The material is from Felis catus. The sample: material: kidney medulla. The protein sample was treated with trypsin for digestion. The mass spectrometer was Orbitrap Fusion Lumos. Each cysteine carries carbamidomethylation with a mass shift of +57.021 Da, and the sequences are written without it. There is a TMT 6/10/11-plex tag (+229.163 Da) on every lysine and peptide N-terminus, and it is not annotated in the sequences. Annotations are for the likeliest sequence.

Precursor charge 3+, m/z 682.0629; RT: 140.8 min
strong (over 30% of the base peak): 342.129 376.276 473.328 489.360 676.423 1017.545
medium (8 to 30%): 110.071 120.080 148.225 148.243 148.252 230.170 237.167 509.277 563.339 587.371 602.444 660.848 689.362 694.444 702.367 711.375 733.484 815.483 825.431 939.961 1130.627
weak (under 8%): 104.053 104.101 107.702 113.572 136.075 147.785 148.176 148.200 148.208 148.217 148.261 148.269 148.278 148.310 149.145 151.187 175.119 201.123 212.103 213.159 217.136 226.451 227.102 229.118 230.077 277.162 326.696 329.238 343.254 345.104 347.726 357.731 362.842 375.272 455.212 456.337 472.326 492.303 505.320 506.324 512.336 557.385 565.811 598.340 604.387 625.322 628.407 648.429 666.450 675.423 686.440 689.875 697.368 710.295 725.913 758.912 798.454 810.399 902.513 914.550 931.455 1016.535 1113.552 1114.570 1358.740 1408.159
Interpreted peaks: 376.276 -> y1, 473.328 -> y2, 237.167 -> y2++, 587.371 -> y3, 686.440 -> y4, 815.483 -> y5, 914.550 -> y6, 329.238 -> b1, 492.303 -> b2, 563.339 -> b3, 676.423 -> b4, 902.513 -> b6, 1017.545 -> b7, 1130.627 -> b8, 1358.740 -> b10, 798.454 -> y5-NH3, 505.320 -> y7-H2O++, 648.429 -> a4, 201.123 -> internal DL-CO, 212.103 -> internal NP, 213.159 -> internal LV, 227.102 -> internal PE, 229.118 -> internal DL, 342.129 -> internal PED, 455.212 -> internal LPED, 136.075 -> imm Y, 230.170 -> whole tag
Proposed sequence: VYALPEDLVEVNPK
Reliability: near certain
Elemental formula: C89[13C]8H156N18[15N]2O27; Calculated monoisotopic mass: 2043.1658 Da; Matched intensity: 54%; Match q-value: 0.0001; Protein: Lymphocyte cytosolic protein 1 (LCP1, A0ABI7ZKA3); Position in protein: 721-734; Organism: Felis catus; Neutral mass: 2043.167 Da; Order not fixed by the main ion series: P5-E6